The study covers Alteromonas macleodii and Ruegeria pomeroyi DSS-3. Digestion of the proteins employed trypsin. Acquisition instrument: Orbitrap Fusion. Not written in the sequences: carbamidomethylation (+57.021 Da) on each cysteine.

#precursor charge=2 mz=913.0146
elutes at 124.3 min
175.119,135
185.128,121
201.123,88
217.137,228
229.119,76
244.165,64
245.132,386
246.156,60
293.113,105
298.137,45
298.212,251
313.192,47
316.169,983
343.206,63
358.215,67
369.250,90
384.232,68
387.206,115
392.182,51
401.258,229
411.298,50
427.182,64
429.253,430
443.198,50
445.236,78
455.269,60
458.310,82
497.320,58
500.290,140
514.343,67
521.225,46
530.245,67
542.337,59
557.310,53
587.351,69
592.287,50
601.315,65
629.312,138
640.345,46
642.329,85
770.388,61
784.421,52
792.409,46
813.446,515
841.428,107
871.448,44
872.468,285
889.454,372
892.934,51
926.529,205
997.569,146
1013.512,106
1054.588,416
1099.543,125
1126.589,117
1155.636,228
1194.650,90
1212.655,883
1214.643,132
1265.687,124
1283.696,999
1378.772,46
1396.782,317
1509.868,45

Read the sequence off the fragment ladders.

Neutral precursor mass: 1824.015 Da, from m/z 913.0146 at charge 2+.

For the y series, read from the C-terminus and start from water plus a proton (19.018):
y1 175.119: +156.101 = R
y2 246.156: +71.037 = A
y4 458.310: +212.154 = a gap (could be L/I + V, in either order)
y5 587.351: +129.041 = E
y7 813.446: +226.095 = a gap (could be E + P, in either order)
y8 926.529: +113.083 = L/I
y9 997.569: +71.040 = A
y10 1054.588: +57.019 = G
y11 1155.636: +101.048 = T
y12 1212.655: +57.019 = G
y13 1283.696: +71.041 = A
y14 1396.782: +113.086 = L/I
y15 1509.868: +113.086 = L/I
What is left from the last y ion to MH+: 315.15 = a stretch that the mass alone does not identify

b series, read from the N-terminus, starting from a proton (1.007):
b2 245.132: +244.125 = a gap (could be F + P, or L/I + M, in either order)
b3 316.169: +71.037 = A
b4 429.253: +113.084 = L/I
b5 542.337: +113.084 = L/I

Combined: [gap 244.125]ALLAGTGAL[gap 226.095]E[gap 212.154]AR. These steps give only the mass of each gap. L = Leu or Ile.

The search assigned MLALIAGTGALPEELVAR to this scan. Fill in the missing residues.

ML weighs 244.125, for the gap of 244.125.
PE weighs 226.095, for the gap of 226.095.
LV weighs 212.152, for the gap of 212.154.
The peptide's calculated mass is 1824.018 Da.

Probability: 0.99
Matched peaks: y13 (1283.70), b3 (316.17), y12 (1212.66), y7 (813.45), b4 (429.25), y10 (1054.59), b2 (245.13), y14 (1396.78), internal-LAL (298.21), a4 (401.26), a2 (217.14), y11 (1155.64), y8 (926.53), y9 (997.57), y1 (175.12), y13-18 (1265.69), internal-LA (185.13), internal-ALIA (369.25), y12-18 (1194.65), y4 (458.31), y5 (587.35), a5 (514.34), y2 (246.16), b5 (542.34), internal-LALI (411.30), y14-18 (1378.77), y15 (1509.87)
Likely interfering peptide: AGIDKAEVSETILGQVLTAAQGQNPAR (3+, m/z 913.15): y3 (343.21), y6 (642.33), y7 (770.39), b8 (784.42), y8 (841.43), b9 (871.45), y10 (1013.51), y11 (1126.59)